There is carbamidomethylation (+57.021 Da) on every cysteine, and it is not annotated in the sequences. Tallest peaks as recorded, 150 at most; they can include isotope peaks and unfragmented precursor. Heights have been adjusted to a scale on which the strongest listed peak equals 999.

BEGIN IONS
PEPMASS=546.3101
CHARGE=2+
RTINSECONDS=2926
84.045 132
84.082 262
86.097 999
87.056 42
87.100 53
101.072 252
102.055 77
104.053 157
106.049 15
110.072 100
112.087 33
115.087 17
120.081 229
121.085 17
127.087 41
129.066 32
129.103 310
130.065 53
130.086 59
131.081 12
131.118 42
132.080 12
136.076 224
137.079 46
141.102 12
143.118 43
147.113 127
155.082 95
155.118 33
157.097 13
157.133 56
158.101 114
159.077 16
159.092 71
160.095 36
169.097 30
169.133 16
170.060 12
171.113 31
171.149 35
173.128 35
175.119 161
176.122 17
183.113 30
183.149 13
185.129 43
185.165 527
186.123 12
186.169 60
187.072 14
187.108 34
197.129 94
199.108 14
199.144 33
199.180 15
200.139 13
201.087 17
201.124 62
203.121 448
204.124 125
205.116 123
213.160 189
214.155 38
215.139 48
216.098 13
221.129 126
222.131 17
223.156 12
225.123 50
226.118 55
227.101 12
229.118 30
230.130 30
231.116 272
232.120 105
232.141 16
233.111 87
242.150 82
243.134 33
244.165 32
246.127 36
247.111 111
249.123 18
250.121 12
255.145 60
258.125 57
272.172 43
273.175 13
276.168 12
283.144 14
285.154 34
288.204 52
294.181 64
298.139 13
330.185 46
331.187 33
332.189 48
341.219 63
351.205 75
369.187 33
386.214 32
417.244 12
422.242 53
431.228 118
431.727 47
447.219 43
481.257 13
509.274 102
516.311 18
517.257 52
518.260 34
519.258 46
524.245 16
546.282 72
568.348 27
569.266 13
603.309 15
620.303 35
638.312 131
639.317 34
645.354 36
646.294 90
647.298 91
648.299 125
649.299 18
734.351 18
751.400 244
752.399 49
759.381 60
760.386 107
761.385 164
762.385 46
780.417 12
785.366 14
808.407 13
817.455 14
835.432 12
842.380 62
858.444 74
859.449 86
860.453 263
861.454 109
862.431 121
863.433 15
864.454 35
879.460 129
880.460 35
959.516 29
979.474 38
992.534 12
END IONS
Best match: VLQIESAGFK (near certain, 99%)
Modifications: none | Formula: C50H82N12O15 | Monoisotopic mass: 1090.6023 Da | Error: +3.1 ppm | Protein match: Deoxyguanosinetriphosphate triphosphohydrolase (MXAN_5163, Q1D207) | Species: Myxococcus xanthus | Precursor neutral mass: 1090.606 Da | Order taken from the database: none
Ion assignments:
mz,ion
84.045,imm E-H2O
84.082,imm K-NH3
86.097,imm L/I
87.100,imm L/I M+1
101.072,imm Q
102.055,imm E
120.081,imm F
121.085,imm F M+1
129.103,y1-H2O+
130.086,y1-NH3+
147.113,y1+
185.165,a2+
186.169,a2+ M+1
213.160,b2+
216.098,SAG internal
294.181,y2+
341.219,b3+
351.205,y3+
422.242,y4+
431.228,y8-H2O++
431.727,y8-H2O++ M+1
509.274,y5+
620.303,y6-H2O+
638.312,y6+
639.317,y6+ M+1
751.400,y7+
752.399,y7+ M+1
780.417,b8-H2O+
862.431,y8-NH3+
863.433,y8-NH3+ M+1
879.460,y8+
880.460,y8+ M+1
992.534,y9+

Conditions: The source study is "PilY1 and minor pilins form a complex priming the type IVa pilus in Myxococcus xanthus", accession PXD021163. Biological source: Myxococcus xanthus DK 1622. Sample conditions: strain: DK1622 derivative. For digestion, trypsin was used. Recorded on Q Exactive.